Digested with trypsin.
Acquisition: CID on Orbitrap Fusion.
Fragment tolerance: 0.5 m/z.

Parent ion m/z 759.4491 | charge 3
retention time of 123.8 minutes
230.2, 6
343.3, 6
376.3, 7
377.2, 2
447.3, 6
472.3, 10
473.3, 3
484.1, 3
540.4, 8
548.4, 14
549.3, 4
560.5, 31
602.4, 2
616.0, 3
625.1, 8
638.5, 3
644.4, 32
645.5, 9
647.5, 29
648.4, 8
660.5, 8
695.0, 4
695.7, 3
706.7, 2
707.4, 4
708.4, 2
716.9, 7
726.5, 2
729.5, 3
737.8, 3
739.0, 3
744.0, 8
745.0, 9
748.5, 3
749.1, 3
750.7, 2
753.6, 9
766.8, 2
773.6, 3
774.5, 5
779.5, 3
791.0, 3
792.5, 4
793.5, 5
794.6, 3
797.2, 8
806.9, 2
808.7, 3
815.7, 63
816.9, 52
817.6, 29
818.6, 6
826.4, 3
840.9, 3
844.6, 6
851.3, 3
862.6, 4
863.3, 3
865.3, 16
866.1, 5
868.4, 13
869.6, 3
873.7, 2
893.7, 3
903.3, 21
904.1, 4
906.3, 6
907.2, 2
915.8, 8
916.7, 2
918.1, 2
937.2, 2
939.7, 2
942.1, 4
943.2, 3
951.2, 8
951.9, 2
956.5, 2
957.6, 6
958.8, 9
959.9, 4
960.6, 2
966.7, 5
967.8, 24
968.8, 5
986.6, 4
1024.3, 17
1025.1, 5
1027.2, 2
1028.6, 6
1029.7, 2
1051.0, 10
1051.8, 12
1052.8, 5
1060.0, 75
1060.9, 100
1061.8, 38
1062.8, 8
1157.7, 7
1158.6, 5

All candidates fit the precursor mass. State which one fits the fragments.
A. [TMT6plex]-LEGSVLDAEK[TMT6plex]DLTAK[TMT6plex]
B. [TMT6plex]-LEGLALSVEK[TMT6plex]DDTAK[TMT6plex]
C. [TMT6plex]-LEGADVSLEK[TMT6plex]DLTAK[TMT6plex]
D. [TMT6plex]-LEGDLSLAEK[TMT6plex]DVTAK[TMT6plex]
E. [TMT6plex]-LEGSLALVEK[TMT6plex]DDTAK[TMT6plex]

[TMT6plex]-LEGDLSLAEK[TMT6plex]DVTAK[TMT6plex], option D. Matching b and y ions: 14 for A, 12 for B, 12 for C, 22 for D and 14 for E.

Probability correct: 95%
Peak annotations:
b1	343.3
y1	376.3
y1 isotope	377.2
y2	447.3
b2	472.3
b2 isotope	473.3
y3	548.4
y3 isotope	549.3
y6^2	560.5
y7^2	625.1
b4	644.4
b4 isotope	645.5
y4	647.5
y4 isotope	648.4
parent-H2O^3	753.6
b11^2	815.7
b6	844.6
b12^2	865.3
y13^2	903.3
b14^2	951.2
b7	957.6
y14-H2O^2	958.8
y14^2	967.8
b8	1028.6
b8 isotope	1029.7
b9	1157.7
b9 isotope	1158.6